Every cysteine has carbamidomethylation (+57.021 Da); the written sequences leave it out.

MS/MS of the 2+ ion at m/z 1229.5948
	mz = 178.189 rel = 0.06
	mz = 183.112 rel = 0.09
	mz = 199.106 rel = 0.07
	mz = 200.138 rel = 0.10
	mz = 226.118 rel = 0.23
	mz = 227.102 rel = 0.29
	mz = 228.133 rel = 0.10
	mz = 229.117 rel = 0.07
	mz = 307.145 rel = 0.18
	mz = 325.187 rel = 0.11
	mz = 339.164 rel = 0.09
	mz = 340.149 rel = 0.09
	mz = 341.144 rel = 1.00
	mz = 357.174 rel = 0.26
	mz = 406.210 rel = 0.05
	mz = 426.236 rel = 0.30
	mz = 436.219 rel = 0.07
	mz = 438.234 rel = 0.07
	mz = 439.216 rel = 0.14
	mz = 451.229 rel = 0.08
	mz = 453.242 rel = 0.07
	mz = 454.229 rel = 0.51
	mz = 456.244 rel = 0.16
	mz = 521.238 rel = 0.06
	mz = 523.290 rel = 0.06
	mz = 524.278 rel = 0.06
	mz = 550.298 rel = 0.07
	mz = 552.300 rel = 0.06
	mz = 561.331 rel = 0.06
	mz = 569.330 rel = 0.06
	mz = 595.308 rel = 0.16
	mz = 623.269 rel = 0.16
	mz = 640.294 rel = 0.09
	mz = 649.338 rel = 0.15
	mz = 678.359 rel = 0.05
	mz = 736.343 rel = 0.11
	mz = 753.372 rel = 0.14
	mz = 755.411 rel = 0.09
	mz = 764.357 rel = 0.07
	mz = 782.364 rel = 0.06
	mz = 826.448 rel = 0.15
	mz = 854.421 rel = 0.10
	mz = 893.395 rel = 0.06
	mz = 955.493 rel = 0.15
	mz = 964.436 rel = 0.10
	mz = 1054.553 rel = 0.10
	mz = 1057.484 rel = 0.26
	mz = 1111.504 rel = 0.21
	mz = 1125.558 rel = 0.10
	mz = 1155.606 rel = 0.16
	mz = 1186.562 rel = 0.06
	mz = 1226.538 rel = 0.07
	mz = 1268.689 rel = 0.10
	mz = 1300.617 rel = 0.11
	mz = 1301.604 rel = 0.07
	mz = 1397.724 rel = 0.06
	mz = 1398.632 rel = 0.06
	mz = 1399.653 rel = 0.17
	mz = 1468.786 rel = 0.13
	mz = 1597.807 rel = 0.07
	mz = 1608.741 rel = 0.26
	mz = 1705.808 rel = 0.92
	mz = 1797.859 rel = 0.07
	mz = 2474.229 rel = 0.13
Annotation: 307.145 is y2 +CK; 406.210 is y3 +V; 521.238 is y4 +D; 649.338 is y5 +K; 764.357 is y6 +D; 893.395 is y7 +E; 964.436 is y8 +A; 1111.504 is y9 +F; 1226.538 is y10 +D; 1398.632 is y12 +TA; 1608.741 is y14 +PL; 1705.808 is y15 +P; 640.294 is b6; 753.372 is b7 +L; 623.269 is b6-NH3; 736.343 is b7-NH3; 325.187 is int NLP; 339.164 is int ENL-H2O; 341.144 is int PEN; 357.174 is int ENL; 454.229 is int IPEN; 595.308 is int PPLTAD
Proposed peptide: DAIPENLPPLTADFAEDKDVCK
How sure: firm, 99%
Modifications: only the fixed ones | Precursor mass error: +0.7 ppm | Share of listed intensity explained: 51% | Neutral mass: 2457.175 Da | Order not fixed by the main ion series: D1-N6, P9-L10, T11-A12, C21-K22

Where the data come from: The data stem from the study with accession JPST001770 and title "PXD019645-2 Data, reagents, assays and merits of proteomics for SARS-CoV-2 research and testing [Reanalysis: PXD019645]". Protease for the digest: trypsin. Run on Orbitrap Fusion Lumos.